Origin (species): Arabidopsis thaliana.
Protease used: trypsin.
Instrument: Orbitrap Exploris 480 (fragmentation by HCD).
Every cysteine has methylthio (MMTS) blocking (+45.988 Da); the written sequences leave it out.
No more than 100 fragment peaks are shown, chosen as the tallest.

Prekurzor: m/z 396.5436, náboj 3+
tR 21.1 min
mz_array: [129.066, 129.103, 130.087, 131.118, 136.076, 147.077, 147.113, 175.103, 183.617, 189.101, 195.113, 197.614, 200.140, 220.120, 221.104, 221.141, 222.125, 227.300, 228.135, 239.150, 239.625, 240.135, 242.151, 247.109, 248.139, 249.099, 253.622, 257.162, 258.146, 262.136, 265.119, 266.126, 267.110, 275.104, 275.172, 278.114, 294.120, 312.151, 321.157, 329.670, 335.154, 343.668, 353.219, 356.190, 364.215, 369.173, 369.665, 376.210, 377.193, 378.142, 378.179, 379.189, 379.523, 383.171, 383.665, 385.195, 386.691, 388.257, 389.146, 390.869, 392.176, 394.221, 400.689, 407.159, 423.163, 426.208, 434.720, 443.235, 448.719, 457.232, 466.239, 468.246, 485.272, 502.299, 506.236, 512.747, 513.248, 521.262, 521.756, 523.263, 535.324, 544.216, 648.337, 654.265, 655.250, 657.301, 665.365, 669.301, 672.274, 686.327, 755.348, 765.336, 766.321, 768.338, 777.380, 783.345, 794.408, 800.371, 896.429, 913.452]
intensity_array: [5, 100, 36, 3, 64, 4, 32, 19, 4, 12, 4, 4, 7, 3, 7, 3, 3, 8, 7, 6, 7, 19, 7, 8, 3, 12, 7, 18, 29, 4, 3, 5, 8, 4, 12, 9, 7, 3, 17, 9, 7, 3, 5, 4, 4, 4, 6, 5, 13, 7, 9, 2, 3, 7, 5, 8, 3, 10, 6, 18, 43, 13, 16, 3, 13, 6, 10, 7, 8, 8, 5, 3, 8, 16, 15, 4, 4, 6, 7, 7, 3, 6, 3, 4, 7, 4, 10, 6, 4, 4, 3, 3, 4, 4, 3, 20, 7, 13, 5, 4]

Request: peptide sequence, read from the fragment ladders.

Precursor m/z 396.5436 at 3+ works out to 1186.609 Da neutral mass.

Starting from water plus a proton (19.018), the y series reads from the C-terminus:
y1 147.113: +128.095 = K
y2 275.172: +128.059 = Q
y3 388.257: +113.085 = L/I
y4 502.299: +114.042 = N
y5 665.365: +163.066 = Y
y6 794.408: +129.043 = E
Whole peptide (MH+) minus the last y ion: 393.21 = a gap that this step does not resolve

b series | from N-terminus | start H+ (1.007):
b2 257.162: +256.155 = maybe K + Q; order not shown
b3 394.221: +137.059 = H
b4 523.263: +129.042 = E
b5 686.327: +163.064 = Y
b6 800.371: +114.044 = N
b7 913.452: +113.081 = L/I
Remainder from the last b ion to MH+ minus water: 256.15 = maybe K + Q; order not shown

Reading, N- to C-terminus: <256.155>HEYNLQK (unresolved stretches are given as masses). L is written for L/I.

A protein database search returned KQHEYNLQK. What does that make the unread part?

256.155: KQ, 256.154 by calculation
Calculated mass 1186.609 Da; observed 1186.609 Da.

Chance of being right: 99%
Peak annotations:
- 147.113: y1
- 275.172: y2
- 388.257: y3
- 502.299: y4
- 665.365: y5
- 794.408: y6
- 466.239: y7^2+
- 257.162: b2
- 394.221: b3
- 197.614: b3^2+
- 523.263: b4
- 262.136: b4^2+
- 686.327: b5
- 343.668: b5^2+
- 800.371: b6
- 400.689: b6^2+
- 913.452: b7
- 457.232: b7^2+
- 521.262: b8^2+
- 129.103: y1-18
- 130.087: y1-17
- 258.146: y2-17
- 485.272: y4-17
- 648.337: y5-17
- 777.380: y6-17
- 521.756: y8-17^2+
- 239.150: b2-18
- 240.135: b2-17
- 376.210: b3-18
- 377.193: b3-17
- 189.101: b3-17^2+
- 506.236: b4-17
- 253.622: b4-17^2+
- 669.301: b5-17
- 335.154: b5-17^2+
- 783.345: b6-17
- 392.176: b6-17^2+
- 896.429: b7-17
- 448.719: b7-17^2+
- 512.747: b8-17^2+
- 390.869: prec-17^3+
- 200.140: int. NL-28
- 228.135: int. NL
- 242.151: int. LQ
- 249.099: int. HE-18
- 266.126: int. QH
- 267.110: int. HE
- 278.114: int. YN
- 389.146: int. EYN-18
- 407.159: int. EYN
- 544.216: int. HEYN
- 136.076: imm Y
- 513.248: b8-17^2+ isotope